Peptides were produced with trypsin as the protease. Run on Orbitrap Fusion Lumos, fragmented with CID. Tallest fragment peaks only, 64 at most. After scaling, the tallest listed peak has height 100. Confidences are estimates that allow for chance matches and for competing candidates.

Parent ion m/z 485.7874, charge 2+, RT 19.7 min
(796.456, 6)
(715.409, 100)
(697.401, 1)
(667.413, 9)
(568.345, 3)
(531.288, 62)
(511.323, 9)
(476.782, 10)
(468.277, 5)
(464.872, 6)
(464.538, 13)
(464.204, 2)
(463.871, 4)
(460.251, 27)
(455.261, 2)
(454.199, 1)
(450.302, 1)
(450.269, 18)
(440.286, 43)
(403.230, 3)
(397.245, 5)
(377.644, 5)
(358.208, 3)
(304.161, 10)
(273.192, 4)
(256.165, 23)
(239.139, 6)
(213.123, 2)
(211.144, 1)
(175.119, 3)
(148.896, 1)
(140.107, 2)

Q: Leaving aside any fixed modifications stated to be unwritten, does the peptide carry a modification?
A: Yes, the peptide is modified: propionylation on K2 and propionylation on K3.

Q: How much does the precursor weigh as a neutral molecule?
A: Take the m/z, subtract 1.00728, multiply what remains by 2, and you get 969.560 Da.

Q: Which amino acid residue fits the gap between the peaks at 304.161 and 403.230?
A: A difference of 99.069 is observed; it matches valine (V), residue mass 99.068.

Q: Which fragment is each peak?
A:
* 175.119 = y1
* 239.139 = b2-NH3
* 256.165 = b2
* 304.161 = y2
* 358.208 = y6++
* 403.230 = y3
* 440.286 = b3
* 450.269 = y7++
* 460.251 = y4
* 476.782 = parent-H2O++
* 511.323 = b4
* 531.288 = y5
* 568.345 = b5
* 667.413 = b6
* 697.401 = y6-H2O
* 715.409 = y6
* 796.456 = b7

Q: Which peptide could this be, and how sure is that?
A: AK(+56.03)K(+56.03)AGVER (highly likely, 90%)

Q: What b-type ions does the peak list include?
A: b2, b3, b4, b5, b6 and b7.